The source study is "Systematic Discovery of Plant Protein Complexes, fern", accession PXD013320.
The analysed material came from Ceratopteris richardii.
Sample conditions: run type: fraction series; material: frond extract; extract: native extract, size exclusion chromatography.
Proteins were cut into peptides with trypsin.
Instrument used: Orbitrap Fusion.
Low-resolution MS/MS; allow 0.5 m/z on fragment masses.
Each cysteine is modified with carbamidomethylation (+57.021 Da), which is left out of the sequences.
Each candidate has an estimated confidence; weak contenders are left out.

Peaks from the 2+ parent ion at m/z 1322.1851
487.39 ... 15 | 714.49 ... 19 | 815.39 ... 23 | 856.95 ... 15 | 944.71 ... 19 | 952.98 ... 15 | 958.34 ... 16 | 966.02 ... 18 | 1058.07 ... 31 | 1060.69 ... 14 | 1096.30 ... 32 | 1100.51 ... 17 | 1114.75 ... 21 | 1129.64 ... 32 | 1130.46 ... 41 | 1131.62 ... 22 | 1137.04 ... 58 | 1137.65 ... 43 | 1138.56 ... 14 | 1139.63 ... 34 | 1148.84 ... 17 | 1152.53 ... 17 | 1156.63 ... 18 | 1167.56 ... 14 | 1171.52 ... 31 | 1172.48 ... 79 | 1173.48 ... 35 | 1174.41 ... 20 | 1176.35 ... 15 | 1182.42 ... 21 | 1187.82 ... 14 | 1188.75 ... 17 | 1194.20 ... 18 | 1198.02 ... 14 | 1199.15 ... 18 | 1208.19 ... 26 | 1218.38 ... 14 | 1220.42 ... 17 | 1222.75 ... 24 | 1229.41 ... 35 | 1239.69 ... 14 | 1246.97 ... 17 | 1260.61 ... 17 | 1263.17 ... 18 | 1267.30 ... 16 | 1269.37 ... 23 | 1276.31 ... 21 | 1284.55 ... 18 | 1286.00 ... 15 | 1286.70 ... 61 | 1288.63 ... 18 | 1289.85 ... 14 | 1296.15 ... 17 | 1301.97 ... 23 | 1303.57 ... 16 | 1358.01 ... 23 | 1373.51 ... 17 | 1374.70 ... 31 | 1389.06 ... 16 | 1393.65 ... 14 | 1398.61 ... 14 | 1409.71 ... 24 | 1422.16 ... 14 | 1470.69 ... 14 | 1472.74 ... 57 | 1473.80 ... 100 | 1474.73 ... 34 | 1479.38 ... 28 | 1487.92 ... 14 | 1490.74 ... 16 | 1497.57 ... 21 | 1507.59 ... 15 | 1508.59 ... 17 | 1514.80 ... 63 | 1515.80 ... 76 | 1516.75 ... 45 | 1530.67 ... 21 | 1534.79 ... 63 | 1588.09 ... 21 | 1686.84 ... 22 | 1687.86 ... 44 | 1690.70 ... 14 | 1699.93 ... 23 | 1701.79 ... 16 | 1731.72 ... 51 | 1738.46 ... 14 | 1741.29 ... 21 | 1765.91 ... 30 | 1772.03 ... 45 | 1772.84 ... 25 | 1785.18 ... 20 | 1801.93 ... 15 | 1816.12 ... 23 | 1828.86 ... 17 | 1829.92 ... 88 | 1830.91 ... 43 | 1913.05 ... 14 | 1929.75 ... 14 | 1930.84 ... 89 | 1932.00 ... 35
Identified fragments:
714.49	y7
815.39	y8
944.71	y9
1114.75	y11
1171.52	y12
1514.80	y15
1686.84	y17
1129.64	b10
1373.51	b12
1472.74	b13
1699.93	b16
1828.86	b17
487.39	b4-NH3
Leading candidate: YQVIEPLNGDPFVGGLETPITSSPL (highly likely, 85%)
PTMs: none | Formula: C121H187N27O39 | Calculated mass: 2642.3479 Da | Cleavages seen: 8 of 24 | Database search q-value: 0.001 | Observed mass: 2642.356 Da | Cleavage: one end was not made by the enzyme | Order taken from the database: Y1-N8, G9-D10, P11-F12, G15-L16, P19-L25